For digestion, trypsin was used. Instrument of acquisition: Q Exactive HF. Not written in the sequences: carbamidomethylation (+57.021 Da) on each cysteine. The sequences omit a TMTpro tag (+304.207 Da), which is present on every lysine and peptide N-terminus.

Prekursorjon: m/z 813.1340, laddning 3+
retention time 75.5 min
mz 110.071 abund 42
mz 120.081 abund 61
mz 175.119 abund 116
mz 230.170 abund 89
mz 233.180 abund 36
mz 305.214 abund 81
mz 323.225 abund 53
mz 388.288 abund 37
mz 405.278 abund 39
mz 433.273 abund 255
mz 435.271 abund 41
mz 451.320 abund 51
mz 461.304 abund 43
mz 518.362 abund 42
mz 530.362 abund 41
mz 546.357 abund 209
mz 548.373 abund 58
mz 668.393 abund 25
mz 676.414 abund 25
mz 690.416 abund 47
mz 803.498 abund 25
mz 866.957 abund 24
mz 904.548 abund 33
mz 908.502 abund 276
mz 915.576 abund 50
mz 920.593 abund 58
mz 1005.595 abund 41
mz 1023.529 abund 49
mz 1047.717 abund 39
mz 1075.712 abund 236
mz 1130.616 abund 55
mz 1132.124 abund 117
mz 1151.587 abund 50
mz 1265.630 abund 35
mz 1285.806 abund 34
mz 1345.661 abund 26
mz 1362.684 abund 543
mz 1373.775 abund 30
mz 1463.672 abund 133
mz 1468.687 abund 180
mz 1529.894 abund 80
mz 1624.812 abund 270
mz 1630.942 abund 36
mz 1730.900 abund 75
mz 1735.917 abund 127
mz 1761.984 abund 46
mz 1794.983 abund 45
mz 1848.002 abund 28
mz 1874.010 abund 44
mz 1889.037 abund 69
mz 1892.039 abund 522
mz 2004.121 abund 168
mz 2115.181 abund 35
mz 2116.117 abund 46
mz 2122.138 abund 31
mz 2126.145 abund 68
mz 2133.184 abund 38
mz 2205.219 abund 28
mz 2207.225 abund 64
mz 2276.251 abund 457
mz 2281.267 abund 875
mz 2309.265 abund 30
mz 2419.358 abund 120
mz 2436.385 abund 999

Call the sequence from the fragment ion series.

The precursor has m/z 813.1340 and charge 3+, which gives a neutral mass of 2436.380 Da.

y series, read from the C-terminus, beginning at water plus a proton (19.018):
y1 175.119: +156.101 = R
y3 435.271: +260.152 = a gap that may be F + L/I (this step gives no order)
y5 676.414: +241.143 = a gap that may be L/I + Q (this step gives no order)
y7 908.502: +232.088 = a gap that may be M + T (this step gives no order)
y8 1023.529: +115.027 = D
y9 1151.587: +128.058 = Q
y10 1265.630: +114.043 = N
y11 1362.684: +97.054 = P
y12 1794.983: +432.299 = K(+304.21)
y13 1892.039: +97.056 = P
What remains between the final y ion and the whole peptide (MH+)? 545.35 = a gap that may be L/I + Q, after taking off the terminal +304.21 (this step gives no order)

b ions read from the N-terminal end; the starting point is a proton (1.007):
b1 433.273: +432.266 = Q with the terminal +304.21
b2 546.357: +113.084 = L/I
b4 1075.712: +529.355 = a gap that may be K(+304.21) + P (this step gives no order)
b? 1529.894: +454.182 = an unread stretch
b? 1630.942: +101.048 = T
b? 1761.984: +131.042 = M

Combined: QLPKPNQDTM[241.143][260.152]R. These steps give only the mass of each gap. Each L may be isoleucine.

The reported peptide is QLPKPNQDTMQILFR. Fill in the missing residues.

QI weighs 241.143, for the gap of 241.143.
LF weighs 260.152, for the gap of 260.152.
The whole peptide comes to 2436.381 Da, against 2436.380 measured.

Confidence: high, 99%
Annotated peaks:
mz,ion
120.081,imm. F
175.119,y1
305.214,tag ion
405.278,a1
433.273,b1
435.271,y3
518.362,a2
546.357,b2
676.414,y5
908.502,y7
1023.529,y8
1047.717,a4
1075.712,b4
1151.587,y9
1265.630,y10
1345.661,y11-NH3
1362.684,y11
1529.894,b8
1630.942,b9
1761.984,b10
1794.983,y12
1892.039,y13